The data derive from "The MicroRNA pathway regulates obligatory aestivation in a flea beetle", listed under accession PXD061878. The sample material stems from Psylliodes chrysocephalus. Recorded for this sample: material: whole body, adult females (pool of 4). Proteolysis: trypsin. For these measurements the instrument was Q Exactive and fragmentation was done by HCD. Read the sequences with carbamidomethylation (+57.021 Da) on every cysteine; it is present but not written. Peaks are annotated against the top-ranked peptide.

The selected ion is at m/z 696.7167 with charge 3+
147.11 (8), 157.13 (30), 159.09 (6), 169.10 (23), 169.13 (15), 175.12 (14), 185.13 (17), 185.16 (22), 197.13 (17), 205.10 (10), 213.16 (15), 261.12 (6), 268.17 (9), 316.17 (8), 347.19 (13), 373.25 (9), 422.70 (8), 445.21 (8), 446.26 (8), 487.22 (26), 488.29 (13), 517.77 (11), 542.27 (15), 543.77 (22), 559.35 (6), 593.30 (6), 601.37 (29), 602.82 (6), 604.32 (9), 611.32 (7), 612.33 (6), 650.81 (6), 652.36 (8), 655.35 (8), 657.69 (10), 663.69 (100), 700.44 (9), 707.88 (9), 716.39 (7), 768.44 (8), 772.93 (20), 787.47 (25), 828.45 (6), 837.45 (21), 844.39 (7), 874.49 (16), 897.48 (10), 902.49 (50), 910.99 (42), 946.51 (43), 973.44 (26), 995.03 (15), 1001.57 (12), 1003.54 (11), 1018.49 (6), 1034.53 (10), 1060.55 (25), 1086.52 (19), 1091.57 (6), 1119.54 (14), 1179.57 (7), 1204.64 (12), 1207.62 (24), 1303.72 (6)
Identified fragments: y1 = 147.11; y6 = 542.27; y7 = 655.35; y8 = 768.44; y9 = 897.48; y10 = 1034.53; y10++ = 517.77; y12 = 1204.64; y12++ = 602.82; y13 = 1303.72; y13++ = 652.36; y14++ = 716.39; y15++ = 772.93; y16++ = 837.45; y17++ = 910.99; y18++ = 946.51; y19++ = 995.03; y19+++ = 663.69; b2 = 197.13; b3 = 268.17; y14-NH3++ = 707.88; y16-H2O++ = 828.45; a2 = 169.13; PAF internal = 316.17; PAFE internal = 445.21
Assignment: VPAFELQVGLHELLGHGSGK (fairly high, 90%)
Precursor error: +5.7 ppm
Explained intensity: 42%
Source protein: Dipeptidyl peptidase 3 (PSYICH_LOCUS7963, A0A9P0CVY9)
Position in protein: 427-446
Protein's organism: Psylliodes chrysocephalus
Measured neutral mass: 2087.128 Da
Stretches of unproven order: G9-L10, G15-G19